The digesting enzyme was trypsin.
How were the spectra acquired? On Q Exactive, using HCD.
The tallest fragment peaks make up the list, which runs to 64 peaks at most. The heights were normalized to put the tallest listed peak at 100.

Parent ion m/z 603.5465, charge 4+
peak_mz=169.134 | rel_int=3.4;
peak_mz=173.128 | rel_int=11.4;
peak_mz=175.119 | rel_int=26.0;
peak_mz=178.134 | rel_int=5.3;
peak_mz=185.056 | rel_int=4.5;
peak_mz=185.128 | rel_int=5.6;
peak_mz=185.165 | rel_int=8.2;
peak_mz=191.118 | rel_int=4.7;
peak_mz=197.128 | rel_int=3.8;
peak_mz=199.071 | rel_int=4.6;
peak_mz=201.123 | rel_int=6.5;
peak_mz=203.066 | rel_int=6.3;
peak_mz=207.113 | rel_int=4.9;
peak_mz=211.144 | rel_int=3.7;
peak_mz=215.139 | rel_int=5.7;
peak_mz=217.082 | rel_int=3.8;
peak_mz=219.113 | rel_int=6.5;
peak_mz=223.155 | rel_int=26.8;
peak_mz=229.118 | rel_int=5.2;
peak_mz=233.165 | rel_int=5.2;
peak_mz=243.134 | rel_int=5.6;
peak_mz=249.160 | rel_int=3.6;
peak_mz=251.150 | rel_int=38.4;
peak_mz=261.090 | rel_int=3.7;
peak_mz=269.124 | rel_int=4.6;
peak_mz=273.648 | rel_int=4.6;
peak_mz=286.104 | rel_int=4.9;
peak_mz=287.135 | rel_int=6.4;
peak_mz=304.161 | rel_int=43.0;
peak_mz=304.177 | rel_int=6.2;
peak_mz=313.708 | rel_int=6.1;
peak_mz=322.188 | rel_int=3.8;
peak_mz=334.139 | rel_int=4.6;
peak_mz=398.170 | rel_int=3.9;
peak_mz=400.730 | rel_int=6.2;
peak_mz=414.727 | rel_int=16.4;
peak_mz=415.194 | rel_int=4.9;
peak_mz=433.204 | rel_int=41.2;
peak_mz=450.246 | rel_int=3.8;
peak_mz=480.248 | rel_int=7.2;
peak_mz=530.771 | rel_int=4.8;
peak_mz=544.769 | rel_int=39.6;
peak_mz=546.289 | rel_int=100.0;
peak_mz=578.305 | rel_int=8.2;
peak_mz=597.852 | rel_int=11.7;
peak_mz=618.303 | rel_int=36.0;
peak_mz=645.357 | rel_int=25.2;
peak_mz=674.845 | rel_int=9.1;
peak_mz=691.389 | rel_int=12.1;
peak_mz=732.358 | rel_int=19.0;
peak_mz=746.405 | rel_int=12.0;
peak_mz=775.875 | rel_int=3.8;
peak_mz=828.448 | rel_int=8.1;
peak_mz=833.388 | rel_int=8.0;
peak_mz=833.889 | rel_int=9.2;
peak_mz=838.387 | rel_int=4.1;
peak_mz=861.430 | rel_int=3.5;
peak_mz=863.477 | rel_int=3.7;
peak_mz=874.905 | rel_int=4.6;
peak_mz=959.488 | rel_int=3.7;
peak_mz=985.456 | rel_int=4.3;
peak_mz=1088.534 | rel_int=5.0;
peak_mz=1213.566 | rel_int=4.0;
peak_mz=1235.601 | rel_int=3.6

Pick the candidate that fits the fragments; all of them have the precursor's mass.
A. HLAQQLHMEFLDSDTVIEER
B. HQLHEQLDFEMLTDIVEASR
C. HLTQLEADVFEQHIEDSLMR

Answer: A

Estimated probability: 99%
Identified fragments: {"175.119": "y1", "304.161": "y2", "433.204": "y3", "546.289": "y4", "273.648": "y4++", "645.357": "y5", "746.405": "y6", "861.430": "y7", "251.150": "b2", "322.188": "b3", "450.246": "b4", "578.305": "b5", "691.389": "b6", "828.448": "b7", "414.727": "b7++", "959.488": "b8", "480.248": "b8++", "1088.534": "b9", "544.769": "b9++", "1235.601": "b10", "618.303": "b10++", "674.845": "b11++", "732.358": "b12++", "775.875": "b13++", "833.388": "b14++", "287.135": "y2-NH3", "415.194": "y3-H2O", "304.177": "b3-H2O", "874.905": "b15-H2O++", "223.155": "a2", "173.128": "internal-TV-CO", "185.056": "internal-DS-H2O", "185.128": "internal-LA", "199.071": "internal-DT-H2O", "201.123": "internal-TV", "203.066": "internal-DS", "215.139": "internal-IE-CO", "217.082": "internal-DT", "229.118": "internal-LD", "243.134": "internal-IE", "261.090": "internal-ME", "833.889": "b14++ 13C"}